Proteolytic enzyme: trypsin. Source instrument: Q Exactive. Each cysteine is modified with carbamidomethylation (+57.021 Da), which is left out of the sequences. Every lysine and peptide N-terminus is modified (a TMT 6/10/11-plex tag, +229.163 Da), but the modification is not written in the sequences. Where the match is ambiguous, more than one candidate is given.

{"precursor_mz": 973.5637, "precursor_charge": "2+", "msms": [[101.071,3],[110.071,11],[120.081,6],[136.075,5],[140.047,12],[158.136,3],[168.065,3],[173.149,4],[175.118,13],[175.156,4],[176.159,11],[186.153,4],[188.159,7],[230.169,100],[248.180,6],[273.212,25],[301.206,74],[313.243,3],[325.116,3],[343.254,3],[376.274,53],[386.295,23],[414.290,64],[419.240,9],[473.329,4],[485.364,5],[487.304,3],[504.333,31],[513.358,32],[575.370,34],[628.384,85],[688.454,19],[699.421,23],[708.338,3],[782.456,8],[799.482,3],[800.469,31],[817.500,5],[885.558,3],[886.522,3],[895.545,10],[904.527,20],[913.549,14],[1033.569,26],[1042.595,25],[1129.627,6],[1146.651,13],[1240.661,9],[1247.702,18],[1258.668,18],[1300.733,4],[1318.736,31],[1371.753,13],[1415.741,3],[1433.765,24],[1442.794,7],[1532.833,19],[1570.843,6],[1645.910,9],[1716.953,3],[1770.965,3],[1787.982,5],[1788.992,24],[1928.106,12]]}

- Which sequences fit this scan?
  #1 AIVDATIESELAQK (very high, 99%)

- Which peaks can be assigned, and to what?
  [(101.071, "imm. Q"), (230.169, "whole tag"), (273.212, "a1"), (301.206, "b1"), (376.274, "y1"), (386.295, "a2"), (414.290, "b2"), (485.364, "a3"), (487.304, "y2-NH3"), (504.333, "y2"), (513.358, "b3"), (575.370, "y3"), (628.384, "b4"), (688.454, "y4"), (699.421, "b5"), (782.456, "b6-H2O"), (799.482, "y5-H2O"), (800.469, "b6"), (817.500, "y5"), (885.558, "a7"), (886.522, "y6-H2O"), (895.545, "b7-H2O"), (904.527, "y6"), (913.549, "b7"), (1033.569, "y7"), (1042.595, "b8"), (1129.627, "b9"), (1146.651, "y8"), (1240.661, "b10-H2O"), (1247.702, "y9"), (1258.668, "b10"), (1300.733, "y10-H2O"), (1318.736, "y10"), (1371.753, "b11"), (1415.741, "y11-H2O"), (1433.765, "y11"), (1442.794, "b12"), (1532.833, "y12"), (1570.843, "b13"), (1645.910, "y13")]